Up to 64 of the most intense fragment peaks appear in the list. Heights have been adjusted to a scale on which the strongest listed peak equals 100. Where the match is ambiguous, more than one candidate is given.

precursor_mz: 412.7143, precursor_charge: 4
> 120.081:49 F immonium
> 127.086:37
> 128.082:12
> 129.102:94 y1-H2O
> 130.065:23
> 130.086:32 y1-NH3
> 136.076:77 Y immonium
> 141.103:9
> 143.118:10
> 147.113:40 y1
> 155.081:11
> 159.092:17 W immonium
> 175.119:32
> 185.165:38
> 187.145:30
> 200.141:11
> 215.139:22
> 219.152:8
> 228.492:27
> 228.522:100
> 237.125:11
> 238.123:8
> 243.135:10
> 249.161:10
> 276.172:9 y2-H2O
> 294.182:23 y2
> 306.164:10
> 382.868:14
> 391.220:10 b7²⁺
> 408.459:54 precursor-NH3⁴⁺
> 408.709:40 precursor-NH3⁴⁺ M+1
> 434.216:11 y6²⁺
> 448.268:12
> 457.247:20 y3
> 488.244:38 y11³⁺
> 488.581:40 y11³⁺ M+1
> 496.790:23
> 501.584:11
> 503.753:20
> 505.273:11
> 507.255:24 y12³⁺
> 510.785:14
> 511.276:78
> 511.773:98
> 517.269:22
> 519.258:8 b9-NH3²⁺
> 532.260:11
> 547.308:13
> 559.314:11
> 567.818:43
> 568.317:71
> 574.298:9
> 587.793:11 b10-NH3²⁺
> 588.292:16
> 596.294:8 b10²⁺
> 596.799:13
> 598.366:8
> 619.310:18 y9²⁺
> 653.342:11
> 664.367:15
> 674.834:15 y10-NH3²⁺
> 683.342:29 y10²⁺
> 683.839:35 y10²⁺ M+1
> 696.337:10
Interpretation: KGPQVRDWSHYFK
Match confidence: almost certain, 99%
Modified residues: none
Theoretical neutral mass: 1646.8318 Da
Error: -2.2 ppm
Cleavages seen: 8 of 12
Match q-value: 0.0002
From protein: Keratin, type I cytoskeletal 18 (KRT18, P05783)
Residues: 119-131
Protein's organism: Homo sapiens
Residues the ladder does not order: V5-D7, W8-H10

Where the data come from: Sample origin: Homo sapiens. Sample details: strain: A549; material: cells. Enzymatic digestion was performed using trypsin. Mass spectrometer Orbitrap Exploris 480, fragmentation HCD.